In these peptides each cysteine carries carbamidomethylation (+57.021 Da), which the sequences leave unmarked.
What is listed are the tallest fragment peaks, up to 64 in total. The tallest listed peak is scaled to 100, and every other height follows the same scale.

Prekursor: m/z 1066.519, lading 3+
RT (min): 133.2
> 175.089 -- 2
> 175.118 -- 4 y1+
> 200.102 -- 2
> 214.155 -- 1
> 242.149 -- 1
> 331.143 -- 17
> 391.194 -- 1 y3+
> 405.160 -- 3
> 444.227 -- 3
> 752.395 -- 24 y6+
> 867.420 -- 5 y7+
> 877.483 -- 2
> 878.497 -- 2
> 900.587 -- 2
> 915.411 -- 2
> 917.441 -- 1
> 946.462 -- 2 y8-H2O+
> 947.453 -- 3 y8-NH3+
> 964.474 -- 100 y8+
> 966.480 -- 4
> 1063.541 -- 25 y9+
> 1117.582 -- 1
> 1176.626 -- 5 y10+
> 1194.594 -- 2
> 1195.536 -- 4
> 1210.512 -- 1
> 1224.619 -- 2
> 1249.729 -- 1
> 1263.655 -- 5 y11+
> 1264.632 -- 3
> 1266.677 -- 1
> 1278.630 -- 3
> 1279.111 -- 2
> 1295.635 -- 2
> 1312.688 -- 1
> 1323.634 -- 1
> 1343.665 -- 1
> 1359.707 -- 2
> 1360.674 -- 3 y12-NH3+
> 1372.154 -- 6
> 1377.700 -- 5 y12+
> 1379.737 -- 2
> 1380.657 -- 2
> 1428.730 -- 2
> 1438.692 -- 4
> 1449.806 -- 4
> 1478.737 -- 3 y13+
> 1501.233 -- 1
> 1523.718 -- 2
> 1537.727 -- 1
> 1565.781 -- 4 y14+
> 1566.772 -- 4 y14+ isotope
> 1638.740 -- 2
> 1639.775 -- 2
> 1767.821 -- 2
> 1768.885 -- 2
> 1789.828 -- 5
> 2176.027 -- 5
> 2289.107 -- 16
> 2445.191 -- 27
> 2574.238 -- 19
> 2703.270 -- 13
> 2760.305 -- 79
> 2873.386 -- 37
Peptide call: M[Oxidation]AQLGEEGVLCLLSDSTNSLVPDFTLSER (0.90)
Chemical formula: C135H221N35O50S2; Calculated monoisotopic mass: 3196.5268 Da; Matched intensity: 39%; Cleavages seen: 11 of 28; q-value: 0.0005; Species: Staphylococcus aureus; Residues whose order the peaks leave open: M1-D15, F24-L26, S27-E28

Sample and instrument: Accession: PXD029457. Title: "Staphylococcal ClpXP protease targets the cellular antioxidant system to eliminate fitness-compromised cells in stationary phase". organism=Staphylococcus aureus. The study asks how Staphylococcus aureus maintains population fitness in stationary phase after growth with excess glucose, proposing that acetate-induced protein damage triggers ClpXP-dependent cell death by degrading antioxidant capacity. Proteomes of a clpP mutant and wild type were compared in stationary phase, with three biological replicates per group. Proteolytic enzyme: trypsin. Data acquired on Orbitrap Fusion Lumos.